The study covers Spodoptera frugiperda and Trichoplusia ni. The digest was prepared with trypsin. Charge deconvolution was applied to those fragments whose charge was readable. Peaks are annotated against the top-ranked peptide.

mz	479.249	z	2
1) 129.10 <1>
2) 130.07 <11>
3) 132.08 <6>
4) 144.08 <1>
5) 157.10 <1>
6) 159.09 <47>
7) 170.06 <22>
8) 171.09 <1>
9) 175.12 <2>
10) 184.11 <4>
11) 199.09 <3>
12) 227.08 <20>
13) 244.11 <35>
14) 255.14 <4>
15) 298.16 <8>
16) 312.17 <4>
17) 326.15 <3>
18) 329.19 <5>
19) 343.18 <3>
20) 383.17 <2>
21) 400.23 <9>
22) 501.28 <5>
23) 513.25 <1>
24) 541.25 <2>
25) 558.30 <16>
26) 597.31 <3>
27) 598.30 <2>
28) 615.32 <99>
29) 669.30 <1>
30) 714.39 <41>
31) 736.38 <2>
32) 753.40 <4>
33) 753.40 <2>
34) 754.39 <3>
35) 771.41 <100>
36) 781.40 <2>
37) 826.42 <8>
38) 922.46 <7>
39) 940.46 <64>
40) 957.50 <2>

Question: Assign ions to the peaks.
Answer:
175.12 y1
329.19 y3
400.23 y4
501.28 y5
558.30 y6
615.32 y7
714.39 y8
771.41 y9
244.11 b2
343.18 b3
255.14 y2-NH3
312.17 y3-NH3
597.31 y7-H2O
598.30 y7-NH3
753.40 y9-H2O
754.39 y9-NH3
129.10 int GV-CO
157.10 int GV
159.09 W immonium

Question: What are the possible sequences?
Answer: WGVGGTAGPR
Probability correct: 0.99

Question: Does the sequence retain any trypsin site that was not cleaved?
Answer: There are none.

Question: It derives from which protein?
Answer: HECT-type E3 ubiquitin transferase (LOC113492745, A0A7E5VD20, Trichoplusia ni), residues 737 to 746.

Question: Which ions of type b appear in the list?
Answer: b2 and b3.

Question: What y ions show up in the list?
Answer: y1, y3, y4, y5, y6, y7, y8 and y9.